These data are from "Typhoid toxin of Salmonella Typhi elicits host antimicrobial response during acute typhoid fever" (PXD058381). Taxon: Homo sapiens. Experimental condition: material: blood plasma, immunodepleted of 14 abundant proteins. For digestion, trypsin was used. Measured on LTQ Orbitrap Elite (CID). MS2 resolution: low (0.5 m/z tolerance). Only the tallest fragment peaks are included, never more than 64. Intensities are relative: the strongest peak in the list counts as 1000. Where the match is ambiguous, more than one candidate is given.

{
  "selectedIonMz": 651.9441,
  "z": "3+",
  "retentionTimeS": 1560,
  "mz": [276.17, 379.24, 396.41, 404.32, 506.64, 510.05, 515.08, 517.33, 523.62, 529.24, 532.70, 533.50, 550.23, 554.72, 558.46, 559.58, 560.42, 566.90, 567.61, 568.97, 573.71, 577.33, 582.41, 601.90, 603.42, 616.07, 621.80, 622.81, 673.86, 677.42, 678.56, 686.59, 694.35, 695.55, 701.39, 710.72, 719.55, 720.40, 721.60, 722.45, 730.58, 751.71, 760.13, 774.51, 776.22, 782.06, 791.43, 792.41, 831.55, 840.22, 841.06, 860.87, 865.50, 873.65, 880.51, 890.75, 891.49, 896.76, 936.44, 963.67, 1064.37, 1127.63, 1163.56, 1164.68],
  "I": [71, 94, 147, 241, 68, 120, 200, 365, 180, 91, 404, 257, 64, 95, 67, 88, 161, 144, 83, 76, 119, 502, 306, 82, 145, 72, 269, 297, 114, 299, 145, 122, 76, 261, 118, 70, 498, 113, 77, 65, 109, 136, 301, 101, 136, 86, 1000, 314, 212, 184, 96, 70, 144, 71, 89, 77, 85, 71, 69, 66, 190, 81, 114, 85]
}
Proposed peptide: [Formyl]-SC[Carbamidomethyl]C[Carbamidomethyl]EEQNKVNC[Carbamidomethyl]LQTR
Reliability: likely
Alternative assignments: S[Formyl]C[Carbamidomethyl]C[Carbamidomethyl]EEQNKVNC[Carbamidomethyl]LQTR (unlikely)
Localization is not certain.
Protein match: Afamin (AFM, P43652)
Protein positions: 191-205
Neutral mass: 1952.810 Da
Fragment assignments (top candidate): 396.41 -> y6++, 404.32 -> y3, 510.05 -> y8++, 517.33 -> y4, 532.70 -> b8++, 566.90 -> y9++, 582.41 -> b9++, 677.42 -> y5, 678.56 -> y5 iso1, 694.35 -> b5, 695.55 -> y11++, 719.55 -> b11++, 760.13 -> y12++, 791.43 -> y6, 792.41 -> y6 iso1, 840.22 -> y13++ or b13++, 936.44 -> b7, 1064.37 -> b8, 1163.56 -> b9, 1164.68 -> b9 iso1